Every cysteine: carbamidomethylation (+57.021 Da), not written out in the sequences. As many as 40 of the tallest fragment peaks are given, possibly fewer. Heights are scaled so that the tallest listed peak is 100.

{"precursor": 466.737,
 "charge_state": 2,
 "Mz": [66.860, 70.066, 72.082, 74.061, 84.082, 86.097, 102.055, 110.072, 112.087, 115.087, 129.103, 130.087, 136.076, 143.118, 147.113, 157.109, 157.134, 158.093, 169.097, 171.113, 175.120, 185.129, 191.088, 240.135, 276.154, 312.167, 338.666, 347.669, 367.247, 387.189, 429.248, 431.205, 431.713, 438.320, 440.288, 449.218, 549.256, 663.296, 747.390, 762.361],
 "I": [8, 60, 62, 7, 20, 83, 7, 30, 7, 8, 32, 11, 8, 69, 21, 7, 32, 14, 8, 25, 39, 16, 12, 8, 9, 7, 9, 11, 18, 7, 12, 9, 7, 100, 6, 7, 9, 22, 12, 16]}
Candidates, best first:
1. GIVNASDEK | near certain, 99%
Chemical formula: C38H65N11O16; Calculated monoisotopic mass: 931.4611 Da; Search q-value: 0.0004; Protein: D,D-dipeptide-binding periplasmic protein DdpA (ddpA1, A0ABY3YYQ5); Taxon: Streptomyces rimosus; Observed mass: 931.459 Da; Residues the ladder does not order: G1-I2, A5-D7
Identified fragments: 72.082 = imm(V); 84.082 = imm(K-NH3); 86.097 = imm(L/I); 102.055 = imm(E); 129.103 = y1-H2O; 130.087 = y1-NH3; 143.118 = a2; 147.113 = y1; 171.113 = b2; 276.154 = y2; 549.256 = y5; 663.296 = y6; 762.361 = y7

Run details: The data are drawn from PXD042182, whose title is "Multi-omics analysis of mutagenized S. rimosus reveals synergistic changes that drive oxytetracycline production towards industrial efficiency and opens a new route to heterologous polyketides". Species: Streptomyces rimosus subsp. rimosus. Sample details: material: cells. Proteins were cut into peptides with trypsin. Mass spectrometer used: Q Exactive HF. Peaks come from MaxQuant's processed lists, in which most multiply charged fragments are given as 1+.